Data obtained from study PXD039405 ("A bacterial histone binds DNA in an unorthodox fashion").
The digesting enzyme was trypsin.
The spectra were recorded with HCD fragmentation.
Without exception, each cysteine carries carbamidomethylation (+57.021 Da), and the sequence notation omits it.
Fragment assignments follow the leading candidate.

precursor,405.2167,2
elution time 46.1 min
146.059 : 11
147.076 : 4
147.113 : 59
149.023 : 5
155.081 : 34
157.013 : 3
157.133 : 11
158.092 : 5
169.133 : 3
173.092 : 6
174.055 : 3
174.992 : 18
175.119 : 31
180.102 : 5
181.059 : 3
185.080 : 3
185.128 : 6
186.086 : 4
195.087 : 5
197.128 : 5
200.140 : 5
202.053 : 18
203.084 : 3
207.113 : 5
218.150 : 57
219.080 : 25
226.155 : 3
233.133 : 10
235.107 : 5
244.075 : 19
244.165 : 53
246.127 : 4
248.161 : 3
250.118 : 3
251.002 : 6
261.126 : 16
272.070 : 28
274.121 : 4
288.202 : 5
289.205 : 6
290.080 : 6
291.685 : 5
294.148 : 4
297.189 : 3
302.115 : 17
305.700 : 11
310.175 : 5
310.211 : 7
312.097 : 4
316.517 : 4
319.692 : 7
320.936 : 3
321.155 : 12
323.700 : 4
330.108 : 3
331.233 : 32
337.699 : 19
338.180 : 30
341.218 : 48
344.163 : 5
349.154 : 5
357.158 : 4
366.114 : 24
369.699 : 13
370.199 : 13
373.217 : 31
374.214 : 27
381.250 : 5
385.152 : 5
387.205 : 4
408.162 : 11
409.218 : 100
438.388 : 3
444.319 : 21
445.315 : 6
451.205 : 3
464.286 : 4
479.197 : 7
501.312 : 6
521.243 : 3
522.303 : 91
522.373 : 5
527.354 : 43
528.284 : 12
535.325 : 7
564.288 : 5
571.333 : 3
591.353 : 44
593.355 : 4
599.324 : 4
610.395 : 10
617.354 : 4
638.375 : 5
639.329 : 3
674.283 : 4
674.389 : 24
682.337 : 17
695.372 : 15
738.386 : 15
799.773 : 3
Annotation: 147.113 = y1 +K, 218.150 = y2 +A, 331.233 = y3 +L, 444.319 = y4 +L, 591.353 = y5 +M[+15.9949], 738.386 = y6 +M[+15.9949], 369.699 = y6^2+, 219.080 = b2 +AM[+15.9949], 366.114 = b3 +M[+15.9949], 479.197 = b4 +L, 200.140 = y2-H2O, 527.354 = y5-CH4SO, 674.389 = y6-CH4SO, 337.699 = y6-CH4SO^2+, 155.081 = b2-CH4SO, 302.115 = b3-CH4SO, 528.284 = b5-CH4SO, 599.324 = b6-CH4SO, 451.205 = a4, 373.217 = prec-CH4SO^2+, 408.162 = int M[+15.9949]M[+15.9949]L, 521.243 = int M[+15.9949]M[+15.9949]LL
Candidate peptides:
  AM[+15.9949]M[+15.9949]LLAK (firm, 99%)
Formula: C34H64N8O10S2
Theoretical neutral mass: 808.4187 Da
Matched intensity: 37%
Bonds covered: 6 of 6
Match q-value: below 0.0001
From protein: Citrate synthase (B9G79_06715, A0A1Z3N722)
Location: 136-142
Taxon: Bdellovibrio bacteriovorus
Order taken from the database: none